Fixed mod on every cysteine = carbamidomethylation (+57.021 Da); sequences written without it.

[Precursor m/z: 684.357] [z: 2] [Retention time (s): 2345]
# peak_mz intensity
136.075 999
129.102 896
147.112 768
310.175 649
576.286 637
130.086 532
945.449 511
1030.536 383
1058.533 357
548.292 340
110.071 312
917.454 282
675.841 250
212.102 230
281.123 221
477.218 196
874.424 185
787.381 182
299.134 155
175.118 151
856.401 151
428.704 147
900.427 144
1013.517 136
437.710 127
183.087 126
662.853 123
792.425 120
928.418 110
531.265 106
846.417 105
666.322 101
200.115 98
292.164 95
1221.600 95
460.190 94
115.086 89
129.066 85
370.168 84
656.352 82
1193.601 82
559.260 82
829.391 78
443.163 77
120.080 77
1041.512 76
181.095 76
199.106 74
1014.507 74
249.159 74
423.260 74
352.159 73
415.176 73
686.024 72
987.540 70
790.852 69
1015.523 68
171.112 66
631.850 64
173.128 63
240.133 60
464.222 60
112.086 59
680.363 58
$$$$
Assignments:
mz,ion
136.08,Y immonium
129.10,y1-H2O
147.11,y1
310.18,y2
576.29,b4
130.09,y1-NH3
945.45,b8
1030.54,a9
1058.53,b9
548.29,a4
917.45,a8
675.84,parent-NH3^2
212.10,int PN
281.12,int PNS-H2O
477.22,b3
787.38,b6
299.13,int PNS
856.40,b7-H2O
428.70,b7-H2O^2
437.71,b7^2
792.43,y7
928.42,b8-NH3
200.12,b1
292.16,y2-H2O
1221.60,b10
460.19,b3-NH3
370.17,int PNSA
1193.60,a10
559.26,b4-NH3
1041.51,b9-NH3
423.26,y3
464.22,b8-H2O^2
112.09,R-NH3 immonium
Peptide matches:
* (+43.01)-RYNVPNSAIYK, 0.80
Measured neutral mass: 1366.699 Da

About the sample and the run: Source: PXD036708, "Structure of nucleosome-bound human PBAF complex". Biological source: Homo sapiens. The sample: strain: Expi293F; material: purified recombinant PBAF complex bound to acetylated nucleosome; treatment: DSS cross-linking with ADP-BeF3. Peptides were generated by digestion with trypsin. The mass spectrometer used was Q Exactive, with HCD as the fragmentation method.